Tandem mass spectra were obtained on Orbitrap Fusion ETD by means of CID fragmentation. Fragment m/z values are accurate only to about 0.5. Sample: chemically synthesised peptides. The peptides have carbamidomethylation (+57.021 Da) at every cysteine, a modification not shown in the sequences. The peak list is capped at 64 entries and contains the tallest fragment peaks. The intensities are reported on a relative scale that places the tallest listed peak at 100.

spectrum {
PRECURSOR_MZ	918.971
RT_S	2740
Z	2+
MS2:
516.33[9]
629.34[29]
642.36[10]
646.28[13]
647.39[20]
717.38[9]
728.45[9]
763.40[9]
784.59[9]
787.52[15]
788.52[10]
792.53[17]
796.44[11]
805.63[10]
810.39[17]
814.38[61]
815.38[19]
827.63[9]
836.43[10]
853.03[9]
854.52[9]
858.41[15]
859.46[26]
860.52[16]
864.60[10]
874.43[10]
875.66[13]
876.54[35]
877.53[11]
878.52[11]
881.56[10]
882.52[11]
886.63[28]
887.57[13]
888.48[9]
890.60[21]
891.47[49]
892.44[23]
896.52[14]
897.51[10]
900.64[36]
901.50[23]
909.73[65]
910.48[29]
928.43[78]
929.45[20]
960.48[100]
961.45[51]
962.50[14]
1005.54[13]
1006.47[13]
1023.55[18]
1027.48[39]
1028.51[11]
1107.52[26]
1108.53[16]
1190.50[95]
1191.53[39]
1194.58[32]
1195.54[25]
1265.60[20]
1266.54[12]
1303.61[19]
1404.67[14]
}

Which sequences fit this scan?
VGLYTIYVNPANTHQF
Conf.: 0.99
Other contenders: nothing close

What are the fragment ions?
516.33 is b5-18, 629.34 is b6-18, 646.28 is y5, 647.39 is b6, 717.38 is y6, 784.59 is y13^2+, 810.39 is b7, 814.38 is y7, 815.38 is y7 isotope, 881.56 is a8, 891.47 is b8-18, 892.44 is b8-18 isotope, 909.73 is precursor-18^2+, 928.43 is y8, 929.45 is y8 isotope, 1005.54 is b9-18, 1023.55 is b9, 1027.48 is y9, 1028.51 is y9 isotope, 1190.50 is y10, 1191.53 is y10 isotope, 1303.61 is y11, 1404.67 is y12